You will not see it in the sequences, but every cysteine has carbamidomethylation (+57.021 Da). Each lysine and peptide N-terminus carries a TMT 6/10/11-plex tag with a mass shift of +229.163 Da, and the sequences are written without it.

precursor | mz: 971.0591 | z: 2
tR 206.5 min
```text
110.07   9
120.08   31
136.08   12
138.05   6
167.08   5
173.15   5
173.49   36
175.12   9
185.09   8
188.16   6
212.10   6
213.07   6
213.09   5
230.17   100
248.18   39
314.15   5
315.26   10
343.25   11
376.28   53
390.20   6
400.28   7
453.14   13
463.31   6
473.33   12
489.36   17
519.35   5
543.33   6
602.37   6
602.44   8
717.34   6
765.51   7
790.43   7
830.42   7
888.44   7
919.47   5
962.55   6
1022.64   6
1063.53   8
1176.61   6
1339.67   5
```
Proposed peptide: LGFNEEGSLYILK
Estimated probability: 0.99
Alternatives: none in contention
Precursor mass error: +0.6 ppm | Matched intensity: 58% | Bonds covered: 9 of 12 | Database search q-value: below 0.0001 | Precursor neutral mass: 1940.104 Da | Residues the ladder does not order: F3-E5, G7-S8
Labelled peaks:
120.08  immonium F
136.08  immonium Y
230.17  tag ion
315.26  a1
343.25  b1
376.28  y1
400.28  b2
489.36  y2
519.35  a3
602.44  y3
765.51  y4
790.43  b5
919.47  b6
962.55  parent-NH3^2+
1022.64  y7
1063.53  b8
1176.61  b9
1339.67  b10

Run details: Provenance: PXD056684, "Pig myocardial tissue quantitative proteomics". Sample species: Sus scrofa domesticus. Protease used: trypsin. MS2 spectra: HCD, acquired on Orbitrap Fusion.